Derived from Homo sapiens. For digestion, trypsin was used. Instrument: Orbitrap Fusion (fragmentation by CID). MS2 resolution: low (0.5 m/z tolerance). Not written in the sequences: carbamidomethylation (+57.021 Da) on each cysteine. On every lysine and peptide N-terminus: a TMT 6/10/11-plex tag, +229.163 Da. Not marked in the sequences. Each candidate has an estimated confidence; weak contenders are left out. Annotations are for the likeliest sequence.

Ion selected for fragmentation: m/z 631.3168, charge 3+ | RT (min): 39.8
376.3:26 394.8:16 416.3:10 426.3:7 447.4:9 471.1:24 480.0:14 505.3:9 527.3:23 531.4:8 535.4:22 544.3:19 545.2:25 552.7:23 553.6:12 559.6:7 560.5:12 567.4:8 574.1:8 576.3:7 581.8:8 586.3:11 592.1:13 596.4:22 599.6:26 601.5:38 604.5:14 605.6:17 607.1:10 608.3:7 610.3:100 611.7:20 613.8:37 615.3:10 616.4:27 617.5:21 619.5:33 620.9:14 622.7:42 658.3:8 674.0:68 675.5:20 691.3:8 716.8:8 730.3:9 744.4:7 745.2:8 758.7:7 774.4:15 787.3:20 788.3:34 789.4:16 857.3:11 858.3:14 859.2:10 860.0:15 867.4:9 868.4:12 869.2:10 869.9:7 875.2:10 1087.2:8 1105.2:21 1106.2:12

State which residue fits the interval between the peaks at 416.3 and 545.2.
For a gap of 128.9, the match is glutamate (E), with residue mass 129.0.

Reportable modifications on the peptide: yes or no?
None to report.

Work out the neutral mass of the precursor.
Subtract 1.00728 from the m/z and multiply the result by 3: 1890.929 Da.

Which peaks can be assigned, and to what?
ion	m/z
y3	426.3
y6	787.3
y9^2	552.7
y10^2	610.3
b2	416.3
b3	545.2
b6	875.2
b6-H2O	857.3
b6-NH3	858.3
y4 or b3-H2O	527.3
y5 or y11^2	674.0
b5 or y13^2	788.3

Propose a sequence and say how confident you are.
{"SVEQDSTELFTNHR": "secure"}

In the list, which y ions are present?
y3, y6, y9 and y10.

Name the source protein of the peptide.
Protein PTHB1 (BBS9, Q3SYG4), residues 855 to 868.

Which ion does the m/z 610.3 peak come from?
Ion y10^2 is the peak at m/z 610.3: the last 10 residues (DSTELFTNHR), charge 2+.

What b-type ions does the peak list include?
b2, b3 and b6.